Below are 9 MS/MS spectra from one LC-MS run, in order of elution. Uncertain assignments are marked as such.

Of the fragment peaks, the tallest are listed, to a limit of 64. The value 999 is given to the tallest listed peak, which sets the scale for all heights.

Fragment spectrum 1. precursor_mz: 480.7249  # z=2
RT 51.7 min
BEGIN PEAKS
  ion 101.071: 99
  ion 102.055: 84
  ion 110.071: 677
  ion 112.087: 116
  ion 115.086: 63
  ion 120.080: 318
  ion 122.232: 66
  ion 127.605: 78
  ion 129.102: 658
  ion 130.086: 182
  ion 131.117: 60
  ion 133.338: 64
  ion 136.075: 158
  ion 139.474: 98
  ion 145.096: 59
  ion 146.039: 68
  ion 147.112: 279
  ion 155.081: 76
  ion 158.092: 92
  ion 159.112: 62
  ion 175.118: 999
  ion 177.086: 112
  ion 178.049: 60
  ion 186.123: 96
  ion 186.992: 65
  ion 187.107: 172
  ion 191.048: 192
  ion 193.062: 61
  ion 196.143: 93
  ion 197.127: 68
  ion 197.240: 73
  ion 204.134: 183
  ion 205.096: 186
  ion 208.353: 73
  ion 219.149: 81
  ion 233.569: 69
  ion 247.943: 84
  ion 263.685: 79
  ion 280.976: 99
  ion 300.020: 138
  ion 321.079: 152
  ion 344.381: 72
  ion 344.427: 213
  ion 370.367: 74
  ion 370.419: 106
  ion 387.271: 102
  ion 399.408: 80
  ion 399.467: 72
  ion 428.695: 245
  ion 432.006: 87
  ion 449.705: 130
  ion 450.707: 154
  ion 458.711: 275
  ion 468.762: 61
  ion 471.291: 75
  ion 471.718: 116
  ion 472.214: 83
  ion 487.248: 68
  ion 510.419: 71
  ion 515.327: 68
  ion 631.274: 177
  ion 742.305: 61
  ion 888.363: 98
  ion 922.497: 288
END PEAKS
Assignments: nothing assigned
Candidate sequences: no confident match

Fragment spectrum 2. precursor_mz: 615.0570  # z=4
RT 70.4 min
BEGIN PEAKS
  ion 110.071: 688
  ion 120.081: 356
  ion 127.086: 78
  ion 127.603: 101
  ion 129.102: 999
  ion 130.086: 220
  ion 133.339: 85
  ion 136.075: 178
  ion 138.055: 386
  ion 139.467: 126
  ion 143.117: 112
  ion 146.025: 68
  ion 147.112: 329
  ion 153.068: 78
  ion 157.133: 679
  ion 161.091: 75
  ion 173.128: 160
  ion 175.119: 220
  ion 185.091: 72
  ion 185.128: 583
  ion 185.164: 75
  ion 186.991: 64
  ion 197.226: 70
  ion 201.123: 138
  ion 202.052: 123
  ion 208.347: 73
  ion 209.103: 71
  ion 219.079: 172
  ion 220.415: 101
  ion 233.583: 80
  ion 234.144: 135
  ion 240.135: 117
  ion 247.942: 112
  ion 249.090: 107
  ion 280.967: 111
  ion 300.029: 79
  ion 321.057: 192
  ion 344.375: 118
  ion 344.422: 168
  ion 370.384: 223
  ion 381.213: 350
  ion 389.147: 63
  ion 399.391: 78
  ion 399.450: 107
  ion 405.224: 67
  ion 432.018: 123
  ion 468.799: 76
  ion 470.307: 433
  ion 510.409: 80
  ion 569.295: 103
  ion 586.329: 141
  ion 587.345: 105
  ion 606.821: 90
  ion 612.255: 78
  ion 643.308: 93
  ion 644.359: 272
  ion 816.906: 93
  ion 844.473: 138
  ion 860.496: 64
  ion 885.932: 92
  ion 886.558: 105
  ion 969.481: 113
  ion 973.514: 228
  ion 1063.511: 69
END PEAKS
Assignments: 110.071 imm(H) | 120.081 imm(F) | 129.102 y1-18 | 130.086 y1-17 | 147.112 y1 | 157.133 a2 | 185.128 b2 | 234.144 y2 | 381.213 y3 | 405.224 internal PAHV | 643.308 y5 | 816.906 y14^2+ | 969.481 y17^2+ | 1063.511 y19^2+
Candidate sequences:
1. IAM[Oxidation]TSPAHVTGINRPHDFDFSK (high, 90%)
Calculated mass: 2456.1907 Da
Protein match: Primer terminal protein (3, P03681)

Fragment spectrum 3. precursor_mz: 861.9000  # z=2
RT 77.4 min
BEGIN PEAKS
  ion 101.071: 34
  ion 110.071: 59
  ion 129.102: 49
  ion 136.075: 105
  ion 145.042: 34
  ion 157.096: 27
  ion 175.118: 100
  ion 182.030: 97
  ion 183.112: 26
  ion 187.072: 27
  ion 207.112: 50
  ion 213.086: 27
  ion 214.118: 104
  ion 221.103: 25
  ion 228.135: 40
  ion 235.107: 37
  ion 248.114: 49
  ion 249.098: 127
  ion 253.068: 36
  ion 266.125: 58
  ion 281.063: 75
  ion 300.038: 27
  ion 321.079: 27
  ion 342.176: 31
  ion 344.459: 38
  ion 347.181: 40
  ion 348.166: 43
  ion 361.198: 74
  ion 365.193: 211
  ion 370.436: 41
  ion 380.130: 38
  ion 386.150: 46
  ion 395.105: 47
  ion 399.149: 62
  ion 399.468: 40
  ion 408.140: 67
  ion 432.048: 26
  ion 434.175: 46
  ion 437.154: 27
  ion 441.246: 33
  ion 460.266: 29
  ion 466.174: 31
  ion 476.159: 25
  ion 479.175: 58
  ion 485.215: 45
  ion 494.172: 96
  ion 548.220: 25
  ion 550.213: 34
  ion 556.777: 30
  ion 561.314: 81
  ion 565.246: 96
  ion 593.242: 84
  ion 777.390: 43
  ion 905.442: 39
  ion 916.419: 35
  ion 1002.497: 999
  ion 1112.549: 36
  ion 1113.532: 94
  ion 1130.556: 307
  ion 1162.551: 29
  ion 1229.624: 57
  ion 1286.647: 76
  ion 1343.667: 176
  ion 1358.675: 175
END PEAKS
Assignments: nothing assigned
Candidate sequences: no reliable match
Several fragments fit a peptide of similar m/z: QHVPVFVTDEMVGHK, charge 2, m/z 861.94; its peaks: 266.125 b2 | 365.193 b3 | 561.314 b5 | 916.419 y8 | 1162.551 y10 | 1358.675 y12

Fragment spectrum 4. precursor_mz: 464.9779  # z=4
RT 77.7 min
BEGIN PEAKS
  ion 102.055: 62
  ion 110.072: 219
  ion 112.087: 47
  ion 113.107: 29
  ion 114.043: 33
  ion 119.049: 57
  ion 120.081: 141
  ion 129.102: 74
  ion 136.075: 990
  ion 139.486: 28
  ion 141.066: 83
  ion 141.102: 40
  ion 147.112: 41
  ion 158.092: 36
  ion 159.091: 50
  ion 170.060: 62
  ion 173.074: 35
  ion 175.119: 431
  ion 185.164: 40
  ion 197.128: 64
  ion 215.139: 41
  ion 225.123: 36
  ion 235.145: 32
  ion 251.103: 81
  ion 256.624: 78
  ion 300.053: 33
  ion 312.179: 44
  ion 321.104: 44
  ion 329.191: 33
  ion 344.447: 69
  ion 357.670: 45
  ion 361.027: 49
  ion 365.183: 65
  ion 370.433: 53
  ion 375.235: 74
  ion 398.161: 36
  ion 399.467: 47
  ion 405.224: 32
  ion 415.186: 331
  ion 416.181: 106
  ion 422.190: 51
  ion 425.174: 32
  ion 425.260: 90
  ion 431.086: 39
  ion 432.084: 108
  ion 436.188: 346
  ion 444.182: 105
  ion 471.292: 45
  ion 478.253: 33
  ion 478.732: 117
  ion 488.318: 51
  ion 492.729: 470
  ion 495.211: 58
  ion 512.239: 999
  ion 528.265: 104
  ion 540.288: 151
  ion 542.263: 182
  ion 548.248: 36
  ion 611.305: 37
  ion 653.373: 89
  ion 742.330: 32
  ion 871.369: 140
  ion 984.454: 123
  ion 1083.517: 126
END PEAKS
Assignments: 102.055 imm(E) | 110.072 imm(H) | 112.087 imm(R-17) | 136.075 imm(Y) | 158.092 y1-17 | 175.119 y1 | 197.128 a2 | 225.123 b2 | 256.624 y4^2+ | 312.179 y2 | 398.161 y3-17 | 415.186 y3 | 436.188 b8^2+ | 492.729 b9^2+ | 495.211 y4-17 | 512.239 y4 | 542.263 b10^2+ | 548.248 b5 | 611.305 y5 | 742.330 b7 | 871.369 b8 | 984.454 b9 | 1083.517 b10
Candidate sequences:
1. [Gln->pyro-Glu]-QLAHDGHELVYVPCHR (very high, 99%)
Calculated mass: 1855.8788 Da
Protein match: Glycerol-3-phosphate acyltransferase (plsB, P58130)

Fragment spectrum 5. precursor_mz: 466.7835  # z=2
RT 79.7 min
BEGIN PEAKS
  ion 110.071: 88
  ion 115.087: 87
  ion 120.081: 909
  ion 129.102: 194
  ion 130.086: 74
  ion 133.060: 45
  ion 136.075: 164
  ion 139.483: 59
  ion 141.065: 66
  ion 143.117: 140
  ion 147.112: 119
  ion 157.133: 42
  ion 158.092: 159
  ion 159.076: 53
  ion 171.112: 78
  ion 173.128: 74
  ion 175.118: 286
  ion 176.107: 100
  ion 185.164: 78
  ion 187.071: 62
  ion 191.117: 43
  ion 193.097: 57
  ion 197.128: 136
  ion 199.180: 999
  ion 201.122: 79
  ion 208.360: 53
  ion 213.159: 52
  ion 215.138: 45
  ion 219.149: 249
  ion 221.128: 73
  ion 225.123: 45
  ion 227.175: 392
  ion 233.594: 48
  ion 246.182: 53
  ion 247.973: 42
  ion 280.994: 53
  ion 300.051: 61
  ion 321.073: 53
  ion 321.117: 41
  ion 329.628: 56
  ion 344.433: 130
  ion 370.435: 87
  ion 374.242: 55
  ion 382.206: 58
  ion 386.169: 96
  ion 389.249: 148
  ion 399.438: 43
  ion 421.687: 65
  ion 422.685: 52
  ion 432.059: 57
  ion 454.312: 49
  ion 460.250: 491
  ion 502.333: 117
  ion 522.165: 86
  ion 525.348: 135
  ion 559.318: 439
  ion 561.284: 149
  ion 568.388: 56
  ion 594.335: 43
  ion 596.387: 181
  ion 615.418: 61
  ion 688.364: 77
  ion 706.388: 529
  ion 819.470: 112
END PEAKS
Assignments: 129.102 y1-18 | 130.086 y1-17 | 147.112 y1 | 199.180 a2 | 227.175 b2 | 246.182 y2 | 374.242 y4 | 559.318 b5 | 706.388 y7 | 819.470 y8
Candidate sequences:
1. LLKGM[Oxidation]AGVK (low, 50%)

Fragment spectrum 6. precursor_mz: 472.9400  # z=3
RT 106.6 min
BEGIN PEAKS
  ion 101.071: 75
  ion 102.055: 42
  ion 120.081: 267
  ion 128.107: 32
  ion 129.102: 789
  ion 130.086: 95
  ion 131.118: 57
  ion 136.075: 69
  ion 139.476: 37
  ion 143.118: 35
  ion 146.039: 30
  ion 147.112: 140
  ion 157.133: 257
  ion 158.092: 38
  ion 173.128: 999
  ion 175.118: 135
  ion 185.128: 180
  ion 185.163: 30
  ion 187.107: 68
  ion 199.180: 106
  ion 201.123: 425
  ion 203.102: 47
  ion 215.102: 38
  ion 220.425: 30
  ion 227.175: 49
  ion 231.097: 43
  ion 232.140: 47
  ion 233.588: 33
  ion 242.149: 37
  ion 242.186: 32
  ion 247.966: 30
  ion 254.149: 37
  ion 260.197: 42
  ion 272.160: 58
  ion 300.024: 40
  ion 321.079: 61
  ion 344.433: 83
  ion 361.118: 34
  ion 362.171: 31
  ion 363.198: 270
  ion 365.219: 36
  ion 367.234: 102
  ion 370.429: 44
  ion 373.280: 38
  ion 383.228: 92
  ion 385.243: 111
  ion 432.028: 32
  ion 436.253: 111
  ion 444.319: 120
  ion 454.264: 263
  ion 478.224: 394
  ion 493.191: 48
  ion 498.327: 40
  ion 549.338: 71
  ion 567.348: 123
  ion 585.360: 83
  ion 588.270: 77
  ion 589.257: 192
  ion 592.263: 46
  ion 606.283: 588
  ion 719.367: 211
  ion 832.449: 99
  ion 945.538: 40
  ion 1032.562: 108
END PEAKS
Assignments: 101.071 imm(Q) | 157.133 internal LA-28 | 158.092 y1-17 | 173.128 a2 | 175.118 y1 | 185.128 internal LA | 199.180 internal LI-28 | 201.123 b2 | 227.175 internal LI | 242.149 internal LQ | 254.149 b3-18 | 272.160 b3 | 363.198 y3 | 367.234 b4-18 | 385.243 b4 | 454.264 b5-18 | 478.224 y4 | 567.348 b6-18 | 585.360 b6 | 588.270 y5-18 | 589.257 y5-17 | 606.283 y5 | 719.367 y6 | 832.449 y7 | 945.538 y8 | 1032.562 y9
Candidate sequences:
1. SLAISLILQDTSR (very high, 99%)
Calculated mass: 1415.7984 Da
Protein match: Phenylalanine--tRNA ligase beta subunit (pheT, Q8XE32)

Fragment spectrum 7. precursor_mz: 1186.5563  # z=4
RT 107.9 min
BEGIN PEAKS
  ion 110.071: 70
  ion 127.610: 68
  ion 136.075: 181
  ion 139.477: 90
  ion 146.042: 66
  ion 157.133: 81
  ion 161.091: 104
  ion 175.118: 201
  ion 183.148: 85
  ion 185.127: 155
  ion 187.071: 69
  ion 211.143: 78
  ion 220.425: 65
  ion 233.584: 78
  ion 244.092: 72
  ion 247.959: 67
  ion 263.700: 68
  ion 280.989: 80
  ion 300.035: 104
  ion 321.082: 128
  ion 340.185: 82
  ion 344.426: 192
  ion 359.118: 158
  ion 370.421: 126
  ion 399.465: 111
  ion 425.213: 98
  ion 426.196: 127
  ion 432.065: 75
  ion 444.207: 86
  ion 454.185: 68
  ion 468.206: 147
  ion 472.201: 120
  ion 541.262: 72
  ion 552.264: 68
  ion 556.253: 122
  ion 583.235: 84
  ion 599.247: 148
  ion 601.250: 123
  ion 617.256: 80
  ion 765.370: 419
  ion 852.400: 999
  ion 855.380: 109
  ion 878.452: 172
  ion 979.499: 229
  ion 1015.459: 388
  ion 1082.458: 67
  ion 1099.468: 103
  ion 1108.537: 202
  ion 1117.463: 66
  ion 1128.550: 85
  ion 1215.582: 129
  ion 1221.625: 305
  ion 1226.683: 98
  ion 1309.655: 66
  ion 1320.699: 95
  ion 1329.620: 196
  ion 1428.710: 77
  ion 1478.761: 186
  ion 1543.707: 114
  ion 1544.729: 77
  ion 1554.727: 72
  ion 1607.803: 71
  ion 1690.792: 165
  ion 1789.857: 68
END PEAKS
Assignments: nothing assigned
Candidate sequences: not identified

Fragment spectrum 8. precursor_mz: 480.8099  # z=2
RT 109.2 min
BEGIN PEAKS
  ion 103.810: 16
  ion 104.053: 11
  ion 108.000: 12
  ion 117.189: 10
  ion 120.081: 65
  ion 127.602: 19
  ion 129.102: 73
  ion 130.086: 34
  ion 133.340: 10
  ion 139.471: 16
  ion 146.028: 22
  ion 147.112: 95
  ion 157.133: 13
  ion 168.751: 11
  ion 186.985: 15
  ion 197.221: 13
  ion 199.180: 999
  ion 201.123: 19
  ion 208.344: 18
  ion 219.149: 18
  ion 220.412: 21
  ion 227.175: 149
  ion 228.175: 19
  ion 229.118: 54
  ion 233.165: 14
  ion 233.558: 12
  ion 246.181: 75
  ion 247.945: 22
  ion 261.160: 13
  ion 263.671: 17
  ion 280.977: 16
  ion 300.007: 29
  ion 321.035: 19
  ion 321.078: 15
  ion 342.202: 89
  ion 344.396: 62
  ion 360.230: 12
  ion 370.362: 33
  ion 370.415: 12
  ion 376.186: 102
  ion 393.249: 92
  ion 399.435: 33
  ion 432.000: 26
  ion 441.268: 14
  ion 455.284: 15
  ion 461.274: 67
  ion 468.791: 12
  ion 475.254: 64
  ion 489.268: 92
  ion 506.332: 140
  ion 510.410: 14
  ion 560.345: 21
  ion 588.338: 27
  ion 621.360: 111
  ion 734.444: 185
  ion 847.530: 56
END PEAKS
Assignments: 120.081 imm(F) | 129.102 y1-18 | 130.086 y1-17 | 147.112 y1 | 342.202 b3 | 461.274 a4 | 489.268 b4 | 560.345 a5 | 588.338 b5 | 847.530 y7
Candidate sequences:
1. IVEFVLLK (moderate, 70%)

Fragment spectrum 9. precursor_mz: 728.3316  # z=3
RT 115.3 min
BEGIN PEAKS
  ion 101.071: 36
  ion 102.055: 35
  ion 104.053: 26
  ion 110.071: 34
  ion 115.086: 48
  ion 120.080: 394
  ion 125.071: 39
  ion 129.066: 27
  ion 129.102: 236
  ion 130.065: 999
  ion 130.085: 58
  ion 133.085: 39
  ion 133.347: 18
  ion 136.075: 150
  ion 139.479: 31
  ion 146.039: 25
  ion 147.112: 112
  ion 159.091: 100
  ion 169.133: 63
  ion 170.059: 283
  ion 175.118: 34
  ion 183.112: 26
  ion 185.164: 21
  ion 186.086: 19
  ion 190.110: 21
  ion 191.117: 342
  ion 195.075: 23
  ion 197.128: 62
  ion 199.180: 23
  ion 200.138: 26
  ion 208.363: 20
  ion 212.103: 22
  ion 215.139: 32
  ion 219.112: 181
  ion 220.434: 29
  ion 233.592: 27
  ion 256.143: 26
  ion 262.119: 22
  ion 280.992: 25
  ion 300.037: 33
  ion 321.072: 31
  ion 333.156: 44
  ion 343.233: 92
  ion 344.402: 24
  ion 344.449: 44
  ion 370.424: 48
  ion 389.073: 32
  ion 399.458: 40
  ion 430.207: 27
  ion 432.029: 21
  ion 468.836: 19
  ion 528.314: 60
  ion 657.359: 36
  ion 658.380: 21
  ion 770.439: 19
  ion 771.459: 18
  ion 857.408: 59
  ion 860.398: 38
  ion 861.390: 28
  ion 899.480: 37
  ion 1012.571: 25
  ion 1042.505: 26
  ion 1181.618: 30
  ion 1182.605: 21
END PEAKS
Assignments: nothing assigned
Candidate sequences: none found

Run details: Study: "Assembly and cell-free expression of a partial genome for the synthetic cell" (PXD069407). Experimental condition: material: cell-free expression reaction (PURE system); time: 16 h at 37 °C; extract: tryptic digest. Proteins were subjected to digestion with trypsin. Instrument | Q Exactive.